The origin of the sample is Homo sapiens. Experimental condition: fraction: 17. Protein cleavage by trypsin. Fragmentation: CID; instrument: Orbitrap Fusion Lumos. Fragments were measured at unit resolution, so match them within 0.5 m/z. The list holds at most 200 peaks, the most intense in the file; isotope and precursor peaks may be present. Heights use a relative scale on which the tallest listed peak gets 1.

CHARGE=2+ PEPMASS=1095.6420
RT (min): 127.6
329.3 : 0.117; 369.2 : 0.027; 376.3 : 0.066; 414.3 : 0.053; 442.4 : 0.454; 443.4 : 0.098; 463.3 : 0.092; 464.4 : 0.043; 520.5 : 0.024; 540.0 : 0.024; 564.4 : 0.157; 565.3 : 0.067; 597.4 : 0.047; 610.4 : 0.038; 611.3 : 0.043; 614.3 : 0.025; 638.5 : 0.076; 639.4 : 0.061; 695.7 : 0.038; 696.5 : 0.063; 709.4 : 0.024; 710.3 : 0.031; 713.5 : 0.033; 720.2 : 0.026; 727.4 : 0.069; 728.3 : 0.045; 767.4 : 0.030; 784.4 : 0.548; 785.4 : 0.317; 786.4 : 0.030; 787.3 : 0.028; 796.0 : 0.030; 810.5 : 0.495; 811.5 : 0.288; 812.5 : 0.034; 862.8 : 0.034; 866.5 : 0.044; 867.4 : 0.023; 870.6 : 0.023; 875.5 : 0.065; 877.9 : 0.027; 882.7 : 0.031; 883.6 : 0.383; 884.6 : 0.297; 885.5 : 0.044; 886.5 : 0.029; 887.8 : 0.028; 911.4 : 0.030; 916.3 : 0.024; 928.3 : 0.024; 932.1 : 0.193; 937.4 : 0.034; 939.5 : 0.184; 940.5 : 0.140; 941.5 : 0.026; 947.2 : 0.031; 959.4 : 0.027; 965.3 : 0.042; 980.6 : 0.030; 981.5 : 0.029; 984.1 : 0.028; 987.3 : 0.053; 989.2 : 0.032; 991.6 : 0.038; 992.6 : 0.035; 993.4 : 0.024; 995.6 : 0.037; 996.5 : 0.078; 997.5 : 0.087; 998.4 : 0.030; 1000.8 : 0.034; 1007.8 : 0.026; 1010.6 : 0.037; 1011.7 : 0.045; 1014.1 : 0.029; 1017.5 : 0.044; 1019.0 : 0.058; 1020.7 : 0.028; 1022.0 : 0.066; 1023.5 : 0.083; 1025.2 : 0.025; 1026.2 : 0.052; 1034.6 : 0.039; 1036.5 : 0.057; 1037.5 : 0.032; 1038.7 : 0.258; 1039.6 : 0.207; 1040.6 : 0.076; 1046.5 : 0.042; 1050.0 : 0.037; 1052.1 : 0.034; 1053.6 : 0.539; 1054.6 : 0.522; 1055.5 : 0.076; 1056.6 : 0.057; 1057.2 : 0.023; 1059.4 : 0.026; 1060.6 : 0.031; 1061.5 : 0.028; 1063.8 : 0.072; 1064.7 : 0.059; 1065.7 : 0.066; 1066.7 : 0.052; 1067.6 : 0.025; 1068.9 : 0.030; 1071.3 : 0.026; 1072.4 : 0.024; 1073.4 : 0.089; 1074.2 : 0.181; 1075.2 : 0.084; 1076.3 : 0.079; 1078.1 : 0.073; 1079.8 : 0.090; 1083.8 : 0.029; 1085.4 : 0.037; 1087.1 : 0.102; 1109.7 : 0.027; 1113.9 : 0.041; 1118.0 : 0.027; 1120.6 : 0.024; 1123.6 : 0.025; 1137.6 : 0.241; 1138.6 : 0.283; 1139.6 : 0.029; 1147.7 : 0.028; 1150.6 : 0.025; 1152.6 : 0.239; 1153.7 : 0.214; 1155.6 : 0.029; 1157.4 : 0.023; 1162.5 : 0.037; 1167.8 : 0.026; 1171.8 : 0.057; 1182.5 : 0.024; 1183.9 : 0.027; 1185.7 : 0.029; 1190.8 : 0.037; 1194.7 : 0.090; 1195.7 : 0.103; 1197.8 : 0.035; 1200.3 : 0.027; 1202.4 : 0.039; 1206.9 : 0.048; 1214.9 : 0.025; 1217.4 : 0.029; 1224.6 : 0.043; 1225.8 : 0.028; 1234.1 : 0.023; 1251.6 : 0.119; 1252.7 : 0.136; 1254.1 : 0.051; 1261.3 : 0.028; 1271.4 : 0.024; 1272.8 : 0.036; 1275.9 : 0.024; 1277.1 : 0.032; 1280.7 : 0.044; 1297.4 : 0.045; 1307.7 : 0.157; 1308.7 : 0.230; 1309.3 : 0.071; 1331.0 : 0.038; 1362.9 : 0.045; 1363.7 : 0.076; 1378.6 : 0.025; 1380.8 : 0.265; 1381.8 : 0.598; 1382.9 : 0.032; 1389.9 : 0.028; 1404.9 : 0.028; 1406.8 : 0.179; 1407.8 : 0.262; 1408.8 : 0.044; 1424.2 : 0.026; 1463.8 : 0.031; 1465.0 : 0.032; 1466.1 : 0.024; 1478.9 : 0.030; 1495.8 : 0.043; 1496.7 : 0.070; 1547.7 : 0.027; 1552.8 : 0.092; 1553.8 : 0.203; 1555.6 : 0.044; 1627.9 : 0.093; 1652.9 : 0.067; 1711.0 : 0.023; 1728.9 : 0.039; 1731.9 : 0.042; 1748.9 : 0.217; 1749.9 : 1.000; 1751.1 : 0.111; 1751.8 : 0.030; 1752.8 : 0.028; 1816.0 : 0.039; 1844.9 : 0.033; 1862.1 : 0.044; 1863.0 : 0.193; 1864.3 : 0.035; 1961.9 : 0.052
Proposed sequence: [+229.1629]-VLPVGDEVVGIVGYTSK[+229.1629] [0.99]
PTMs: a TMT 6/10/11-plex tag on the N-terminus and a TMT 6/10/11-plex tag on K17
Elemental formula: C95[13C]8H170N20[15N]2O29
Calculated monoisotopic mass: 2189.2713 Da
Precursor mass error: -0.9 ppm
Intensity explained: 39%
Bonds covered: 15 of 16
From protein: 5'-nucleotidase (NT5E, P21589)
Precursor neutral mass: 2189.269 Da
Order taken from the database: P3-V4
Peaks accounted for:
329.3 → b1
376.3 → y1
414.3 → a2
442.4 → b2
443.4 → b2 13C
463.3 → y2
564.4 → y3
565.3 → y3 13C
610.4 → a4
638.5 → b4
709.4 → y4-H2O
710.3 → y4-NH3
727.4 → y4
767.4 → y5-NH3
784.4 → y5
785.4 → y5 13C
810.5 → b6
811.5 → b6 13C
883.6 → y6
939.5 → b7
940.5 → b7 13C
996.5 → y7
1038.7 → b8
1039.6 → b8 13C
1053.6 → y8
1137.6 → b9
1152.6 → y9
1153.7 → y9 13C
1194.7 → b10
1307.7 → b11
1380.8 → y11
1406.8 → b12
1463.8 → b13
1465.0 → b13 13C
1495.8 → y12
1552.8 → y13
1748.9 → y15
1862.1 → y16